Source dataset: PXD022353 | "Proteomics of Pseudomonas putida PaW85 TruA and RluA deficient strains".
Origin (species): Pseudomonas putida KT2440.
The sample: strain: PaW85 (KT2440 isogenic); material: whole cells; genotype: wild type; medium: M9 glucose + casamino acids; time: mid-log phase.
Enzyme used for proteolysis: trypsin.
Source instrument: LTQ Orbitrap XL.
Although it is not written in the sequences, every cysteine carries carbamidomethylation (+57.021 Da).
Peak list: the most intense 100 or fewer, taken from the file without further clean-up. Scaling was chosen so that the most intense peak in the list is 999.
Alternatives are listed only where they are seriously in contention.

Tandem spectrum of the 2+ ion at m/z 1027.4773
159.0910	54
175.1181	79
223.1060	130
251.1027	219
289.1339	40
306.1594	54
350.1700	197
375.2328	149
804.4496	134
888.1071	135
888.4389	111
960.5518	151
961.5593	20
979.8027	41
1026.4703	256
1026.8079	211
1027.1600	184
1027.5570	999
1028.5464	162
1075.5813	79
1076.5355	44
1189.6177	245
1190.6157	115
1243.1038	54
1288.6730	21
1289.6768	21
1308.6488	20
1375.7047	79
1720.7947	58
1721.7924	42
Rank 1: WFDDDSVNDGVNTTISLR [very strong]
Elemental formula: C88H132N24O33
Calculated mass: 2052.9389 Da
Bonds covered: 9 of 17
Precursor neutral mass: 2052.940 Da
Order not shown by the fragments: W1-F2, G10-V11, N12-I15, S16-L17
Fragment ions:
immonium W 159.0910
y(1) 175.1181
a(2) 306.1594
y(3) 375.2328
y(7) 804.4496
y(9) 960.5518
y(9) iso1 961.5593
y(10) 1075.5813
y(11) 1189.6177
y(11) iso1 1190.6157
y(12) 1288.6730
y(12) iso1 1289.6768
y(13) 1375.7047
y(16) 1720.7947
y(16) iso1 1721.7924